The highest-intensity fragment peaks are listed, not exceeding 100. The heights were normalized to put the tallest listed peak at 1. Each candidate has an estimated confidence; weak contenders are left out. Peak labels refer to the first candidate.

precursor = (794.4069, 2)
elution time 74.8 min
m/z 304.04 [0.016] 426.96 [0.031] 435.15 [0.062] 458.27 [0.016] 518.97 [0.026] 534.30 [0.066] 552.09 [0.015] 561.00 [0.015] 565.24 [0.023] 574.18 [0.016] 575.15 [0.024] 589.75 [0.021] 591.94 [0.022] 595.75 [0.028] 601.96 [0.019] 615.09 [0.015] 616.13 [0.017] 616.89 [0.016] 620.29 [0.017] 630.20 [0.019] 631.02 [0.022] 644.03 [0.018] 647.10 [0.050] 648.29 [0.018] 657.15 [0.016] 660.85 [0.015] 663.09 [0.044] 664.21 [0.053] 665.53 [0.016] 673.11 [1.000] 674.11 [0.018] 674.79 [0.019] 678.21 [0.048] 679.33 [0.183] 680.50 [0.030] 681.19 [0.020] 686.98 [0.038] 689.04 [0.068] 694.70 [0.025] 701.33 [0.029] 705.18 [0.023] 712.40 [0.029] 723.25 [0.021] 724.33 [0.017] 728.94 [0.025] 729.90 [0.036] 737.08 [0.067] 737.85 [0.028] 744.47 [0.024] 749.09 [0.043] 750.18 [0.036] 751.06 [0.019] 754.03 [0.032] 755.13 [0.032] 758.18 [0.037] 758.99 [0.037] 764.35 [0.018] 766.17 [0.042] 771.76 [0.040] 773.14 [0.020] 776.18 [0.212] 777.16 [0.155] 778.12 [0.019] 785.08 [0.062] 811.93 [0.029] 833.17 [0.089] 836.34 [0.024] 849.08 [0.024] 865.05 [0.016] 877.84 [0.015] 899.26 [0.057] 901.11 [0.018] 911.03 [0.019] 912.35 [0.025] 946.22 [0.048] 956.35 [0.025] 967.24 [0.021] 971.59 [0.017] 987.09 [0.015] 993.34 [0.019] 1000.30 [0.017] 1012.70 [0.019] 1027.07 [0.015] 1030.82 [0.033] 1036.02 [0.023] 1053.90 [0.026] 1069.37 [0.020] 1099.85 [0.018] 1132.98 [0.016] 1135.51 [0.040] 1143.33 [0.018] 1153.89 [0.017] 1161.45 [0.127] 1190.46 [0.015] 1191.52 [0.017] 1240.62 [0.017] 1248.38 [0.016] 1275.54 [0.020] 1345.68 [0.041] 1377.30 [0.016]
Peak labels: 435.15 is y3; 534.30 is y4; 647.10 is y5; 776.18 is y6; 833.17 is y7; 946.22 is y8; 1161.45 is y10; 673.11 is y12(2+); 729.90 is y13(2+); 426.96 is b4; 755.13 is b7; 758.18 is y6-H2O; 737.08 is b7-H2O; 1135.51 is b11-H2O; 648.29 is y5 M+1
Sequence: EIPSSQIGEIVMER
How sure: confident, 99%
Not ruled out: none
Modifications: none
Calculated monoisotopic mass: 1586.7974 Da
Precursor error: +1.2 ppm
Intensity explained: 45%
Bond coverage: 9 of 13
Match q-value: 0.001
Precursor neutral mass: 1586.799 Da
Order taken from the database: P3-S4, S5-Q6, M12-R14

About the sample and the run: The digesting enzyme was trypsin. The mass spectrometer used was Orbitrap Fusion Lumos, with CID as the fragmentation method. Fragment m/z values are accurate only to about 0.5.